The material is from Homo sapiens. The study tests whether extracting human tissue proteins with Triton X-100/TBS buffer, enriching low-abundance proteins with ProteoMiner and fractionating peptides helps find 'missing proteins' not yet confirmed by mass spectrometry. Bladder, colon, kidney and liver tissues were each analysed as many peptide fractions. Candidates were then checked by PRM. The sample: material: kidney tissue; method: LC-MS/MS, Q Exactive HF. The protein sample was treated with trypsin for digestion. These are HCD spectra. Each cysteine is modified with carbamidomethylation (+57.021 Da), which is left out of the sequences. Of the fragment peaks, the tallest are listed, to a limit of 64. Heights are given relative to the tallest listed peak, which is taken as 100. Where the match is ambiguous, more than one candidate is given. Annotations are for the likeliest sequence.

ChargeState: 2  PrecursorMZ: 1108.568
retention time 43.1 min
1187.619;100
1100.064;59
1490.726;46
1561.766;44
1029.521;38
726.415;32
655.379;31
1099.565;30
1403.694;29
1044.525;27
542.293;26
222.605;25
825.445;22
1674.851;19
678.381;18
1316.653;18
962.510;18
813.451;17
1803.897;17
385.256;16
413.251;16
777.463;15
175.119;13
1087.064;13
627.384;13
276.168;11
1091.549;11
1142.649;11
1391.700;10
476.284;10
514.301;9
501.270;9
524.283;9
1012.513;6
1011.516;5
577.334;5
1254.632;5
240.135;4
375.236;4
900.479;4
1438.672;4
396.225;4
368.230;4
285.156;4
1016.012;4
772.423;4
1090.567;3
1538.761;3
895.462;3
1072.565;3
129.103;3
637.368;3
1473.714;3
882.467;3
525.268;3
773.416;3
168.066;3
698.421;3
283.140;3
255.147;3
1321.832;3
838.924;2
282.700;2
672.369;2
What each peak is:
1187.619 y(10)
1100.064 prec-NH3^2+
1490.726 y(13)
1561.766 y(14)
1029.521 b(10)
726.415 b(7)
655.379 b(6)
1099.565 prec-H2O^2+
1403.694 y(12)
1044.525 y(19)^2+
542.293 b(5)
825.445 y(7)
1674.851 y(15)
678.381 y(6)
1316.653 y(11)
962.510 y(8)
813.451 b(8)
1803.897 y(16)
385.256 a(4)
413.251 b(4)
175.119 y(1)
627.384 a(6)
276.168 y(2)
1391.700 b(13)
476.284 y(4)
514.301 a(5)
524.283 b(5)-H2O
1012.513 b(10)-H2O iso1
1011.516 b(10)-H2O
577.334 y(5)
1254.632 b(12)
375.236 y(3)
900.479 b(9)
396.225 b(4)-NH3
285.156 int GNI
1016.012 y(18)^2+
1090.567 y(9)
1538.761 b(14)
1072.565 y(9)-H2O
637.368 b(6)-H2O
1473.714 y(13)-NH3
882.467 b(9)-H2O
525.268 b(5)-NH3
698.421 a(7)
283.140 b(3)-NH3
Top hit: KGNIELASSEPQHFTTTVTR (99%)
Modifications: none
Share of listed intensity explained: 86%
Protein match: LIM and calponin homology domains-containing protein 1 (LIMCH1, Q9UPQ0)
Species: Homo sapiens
Neutral mass: 2215.121 Da
Order not shown by the fragments: N3-I4